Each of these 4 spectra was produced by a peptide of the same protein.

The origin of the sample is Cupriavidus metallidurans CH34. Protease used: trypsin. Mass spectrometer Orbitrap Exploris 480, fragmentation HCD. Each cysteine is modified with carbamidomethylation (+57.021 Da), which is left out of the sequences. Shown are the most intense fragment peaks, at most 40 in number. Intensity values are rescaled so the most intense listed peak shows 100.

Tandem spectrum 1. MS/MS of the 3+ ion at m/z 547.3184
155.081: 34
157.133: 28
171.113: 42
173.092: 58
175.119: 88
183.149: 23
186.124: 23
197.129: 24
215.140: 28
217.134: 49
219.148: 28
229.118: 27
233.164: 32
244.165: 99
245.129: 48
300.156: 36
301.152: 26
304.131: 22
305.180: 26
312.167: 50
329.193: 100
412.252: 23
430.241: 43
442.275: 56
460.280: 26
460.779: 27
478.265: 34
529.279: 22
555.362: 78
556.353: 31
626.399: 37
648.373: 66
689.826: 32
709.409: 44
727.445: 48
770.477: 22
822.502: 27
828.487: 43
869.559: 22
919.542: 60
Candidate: ATQADIVITTALIPGR
Reliability: high
What each peak is:
- 155.08: b2-H2O+
- 173.09: b2+
- 175.12: y1+
- 300.16: internal ADI
- 301.15: b3+
- 312.17: y3-NH3+
- 329.19: y3+
- 442.28: y4+
- 555.36: y5+
- 626.40: y6+
- 727.45: y7+
- 828.49: y8+

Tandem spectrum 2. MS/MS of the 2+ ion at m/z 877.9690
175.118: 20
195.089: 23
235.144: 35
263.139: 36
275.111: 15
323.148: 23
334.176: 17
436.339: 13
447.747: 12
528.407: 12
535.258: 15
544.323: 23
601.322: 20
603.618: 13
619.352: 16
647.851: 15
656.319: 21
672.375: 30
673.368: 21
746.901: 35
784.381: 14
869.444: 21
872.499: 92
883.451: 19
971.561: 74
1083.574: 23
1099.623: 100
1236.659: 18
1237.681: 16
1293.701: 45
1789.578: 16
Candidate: YVAQGHQVTVQAGAGIR
Reliability: high
What each peak is:
- 175.12: y1+
- 195.09: internal GH
- 235.14: a2+
- 263.14: b2+
- 323.15: internal QGH
- 334.18: b3+
- 544.32: y6+
- 656.32: b6+
- 672.38: y7+
- 746.90: y15++
- 784.38: b7+
- 869.44: precursor-NH3++
- 872.50: y9+
- 883.45: b8+
- 971.56: y10+
- 1083.57: b10+
- 1099.62: y11+
- 1236.66: y12+
- 1293.70: y13+

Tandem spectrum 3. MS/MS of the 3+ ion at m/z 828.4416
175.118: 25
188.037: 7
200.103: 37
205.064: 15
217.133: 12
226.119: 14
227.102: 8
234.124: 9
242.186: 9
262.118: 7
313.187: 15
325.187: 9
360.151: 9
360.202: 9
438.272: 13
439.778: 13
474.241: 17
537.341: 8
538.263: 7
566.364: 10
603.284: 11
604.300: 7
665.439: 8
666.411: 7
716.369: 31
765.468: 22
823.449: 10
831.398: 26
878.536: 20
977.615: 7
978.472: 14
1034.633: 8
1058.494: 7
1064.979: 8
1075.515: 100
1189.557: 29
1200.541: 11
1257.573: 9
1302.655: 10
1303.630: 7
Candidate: AQIKPGAVLVGM[Oxidation]LNPFDIENNAR
Reliability: high
What each peak is:
- 175.12: y1+
- 200.10: b2+
- 205.06: internal GM[Oxidation]
- 226.12: internal PGA
- 242.19: internal IK
- 313.19: b3+
- 325.19: b7-NH3++
- 360.20: y3+
- 438.27: internal PGAVL
- 439.78: b9++
- 474.24: y4+
- 537.34: internal PGAVLV
- 538.26: y9++
- 603.28: y5+
- 716.37: y6+
- 765.47: b8+
- 831.40: y7+
- 878.54: b9+
- 977.62: b10+
- 978.47: y8+
- 1034.63: b11+
- 1058.49: y9-NH3+
- 1075.52: y9+
- 1189.56: y10+
- 1302.66: y11+

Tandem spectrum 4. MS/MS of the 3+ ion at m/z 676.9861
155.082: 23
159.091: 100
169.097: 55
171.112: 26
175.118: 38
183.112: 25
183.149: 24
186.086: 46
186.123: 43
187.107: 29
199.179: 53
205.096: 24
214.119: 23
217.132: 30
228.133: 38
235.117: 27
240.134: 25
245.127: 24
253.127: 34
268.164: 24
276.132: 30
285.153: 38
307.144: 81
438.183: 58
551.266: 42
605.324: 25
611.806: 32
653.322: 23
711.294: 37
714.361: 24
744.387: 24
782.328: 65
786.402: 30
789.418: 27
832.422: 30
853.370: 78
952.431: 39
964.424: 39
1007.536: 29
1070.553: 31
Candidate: YTLNLEDDIVAACLMCK
Reliability: high
What each peak is:
- 307.14: y2+
- 438.18: y3+
- 551.27: y4+
- 605.32: b5+
- 711.29: y5+
- 782.33: y6+
- 853.37: y7+
- 952.43: y8+
- 964.42: b8+

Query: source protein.
NAD(P) transhydrogenase subunit alpha part 1 (pntAa, Q1LJ40).

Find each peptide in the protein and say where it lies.
YVAQGHQVTVQAGAGIR (54-70), AQIKPGAVLVGMLNPFDIENNAR (109-131), ATQADIVITTALIPGR (278-293), YTLNLEDDIVAACLMCK (376-392).

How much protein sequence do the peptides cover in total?
The protein has 401 residues and they cover 73 of them (18%).